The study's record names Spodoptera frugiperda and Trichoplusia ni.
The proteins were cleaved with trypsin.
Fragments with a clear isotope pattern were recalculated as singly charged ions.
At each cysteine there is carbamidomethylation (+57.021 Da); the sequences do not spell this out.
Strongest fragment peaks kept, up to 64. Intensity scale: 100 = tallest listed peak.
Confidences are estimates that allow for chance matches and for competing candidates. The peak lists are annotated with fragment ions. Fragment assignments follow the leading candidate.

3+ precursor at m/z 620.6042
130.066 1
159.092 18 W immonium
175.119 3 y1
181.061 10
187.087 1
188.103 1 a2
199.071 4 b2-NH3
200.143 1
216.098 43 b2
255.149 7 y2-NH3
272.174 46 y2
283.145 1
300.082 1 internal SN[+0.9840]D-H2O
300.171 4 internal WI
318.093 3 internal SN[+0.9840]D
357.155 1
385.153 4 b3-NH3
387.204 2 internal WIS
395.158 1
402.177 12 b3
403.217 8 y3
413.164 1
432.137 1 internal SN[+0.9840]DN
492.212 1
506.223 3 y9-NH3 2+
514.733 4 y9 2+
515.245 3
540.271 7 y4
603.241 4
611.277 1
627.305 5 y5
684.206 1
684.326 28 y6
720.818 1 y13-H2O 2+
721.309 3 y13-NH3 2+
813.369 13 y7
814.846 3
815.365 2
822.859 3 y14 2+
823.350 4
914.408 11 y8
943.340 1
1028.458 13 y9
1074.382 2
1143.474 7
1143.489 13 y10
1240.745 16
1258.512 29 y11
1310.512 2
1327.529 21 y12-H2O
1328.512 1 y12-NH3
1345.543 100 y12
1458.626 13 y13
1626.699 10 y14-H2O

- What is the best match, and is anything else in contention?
  SQWISN[+0.9840]DNTEGSHMPR - 98%

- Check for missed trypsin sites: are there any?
  Count: 0.

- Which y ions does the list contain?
  y1, y2, y3, y4, y5, y6, y7, y8, y9, y10, y11, y12, y13 and y14.